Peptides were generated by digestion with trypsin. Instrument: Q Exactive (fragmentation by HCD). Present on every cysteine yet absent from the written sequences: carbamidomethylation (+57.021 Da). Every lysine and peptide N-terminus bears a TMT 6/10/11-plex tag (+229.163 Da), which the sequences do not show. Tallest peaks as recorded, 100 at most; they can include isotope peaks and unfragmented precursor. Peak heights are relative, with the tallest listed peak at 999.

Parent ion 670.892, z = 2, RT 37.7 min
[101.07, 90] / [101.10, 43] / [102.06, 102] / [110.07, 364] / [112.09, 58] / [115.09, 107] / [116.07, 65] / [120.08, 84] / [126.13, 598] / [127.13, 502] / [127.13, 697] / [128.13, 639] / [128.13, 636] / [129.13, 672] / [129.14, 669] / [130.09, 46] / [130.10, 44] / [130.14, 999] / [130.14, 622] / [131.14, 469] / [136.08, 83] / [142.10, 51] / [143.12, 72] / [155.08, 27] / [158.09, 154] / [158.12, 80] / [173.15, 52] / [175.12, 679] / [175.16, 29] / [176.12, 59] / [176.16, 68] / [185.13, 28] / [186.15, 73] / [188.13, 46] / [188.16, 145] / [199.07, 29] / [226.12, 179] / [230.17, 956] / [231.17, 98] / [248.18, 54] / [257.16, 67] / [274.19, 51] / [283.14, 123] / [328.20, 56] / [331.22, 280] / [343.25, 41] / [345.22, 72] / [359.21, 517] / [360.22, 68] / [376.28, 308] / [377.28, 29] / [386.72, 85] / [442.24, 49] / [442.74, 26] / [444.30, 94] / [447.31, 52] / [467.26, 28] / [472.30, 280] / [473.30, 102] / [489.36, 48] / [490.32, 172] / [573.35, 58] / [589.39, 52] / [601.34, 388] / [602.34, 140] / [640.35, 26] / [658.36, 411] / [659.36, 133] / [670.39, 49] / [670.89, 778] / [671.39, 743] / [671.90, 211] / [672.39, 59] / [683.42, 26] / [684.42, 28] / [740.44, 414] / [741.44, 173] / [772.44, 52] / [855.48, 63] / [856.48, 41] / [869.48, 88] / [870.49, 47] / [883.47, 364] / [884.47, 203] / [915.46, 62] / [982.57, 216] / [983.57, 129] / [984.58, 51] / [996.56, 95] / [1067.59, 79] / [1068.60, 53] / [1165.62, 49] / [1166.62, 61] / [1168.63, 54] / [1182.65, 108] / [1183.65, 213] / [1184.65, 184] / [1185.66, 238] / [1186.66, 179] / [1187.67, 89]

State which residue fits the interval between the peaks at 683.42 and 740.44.
gap=57.02; residue=glycine (G); residue mass=57.02

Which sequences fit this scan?
1. ELEGPQIAVR, probability 0.99

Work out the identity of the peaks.
175.12 (y(1)), 274.19 (y(2)), 345.22 (y(3)), 683.42 (y(6)), 740.44 (y(7)), 869.48 (y(8)), 982.57 (y(9)), 359.21 (b(1)), 472.30 (b(2)), 601.34 (b(3)), 658.36 (b(4)), 883.47 (b(6)), 996.56 (b(7)), 1067.59 (b(8)), 158.09 (y(1)-NH3), 257.16 (y(2)-NH3), 328.20 (y(3)-NH3), 640.35 (b(4)-H2O), 331.22 (a(1)), 444.30 (a(2)), 573.35 (a(3)), 855.48 (a(6)), 670.89 (parent(2+)), 155.08 (GP internal), 185.13 (IA internal), 226.12 (PQ internal), 283.14 (GPQ internal), 101.07 (imm. Q), 102.06 (imm. E), 112.09 (imm. R-NH3), 230.17 (tag ion), 126.13 (reporter ion), 127.13 (reporter ion), 127.13 (reporter ion), 128.13 (reporter ion), 128.13 (reporter ion), 129.13 (reporter ion), 129.14 (reporter ion), 130.14 (reporter ion), 130.14 (reporter ion), 131.14 (reporter ion), 176.12 (y(1) M+1), 231.17 (tag ion M+1), 360.22 (b(1) M+1), 473.30 (b(2) M+1), 602.34 (b(3) M+1), 659.36 (b(4) M+1), 671.39 (parent(2+) M+1), 671.90 (parent(2+) M+2), 741.44 (y(7) M+1), 856.48 (a(6) M+1), 870.49 (y(8) M+1), 884.47 (b(6) M+1), 983.57 (y(9) M+1), 984.58 (y(9) M+2), 1068.60 (b(8) M+1)

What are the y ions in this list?
y1, y2, y3, y6, y7, y8 and y9.

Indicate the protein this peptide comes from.
ADP-ribosylation factor-binding protein GGA3 (Gga3, Q8BMI3), residues 39 to 48.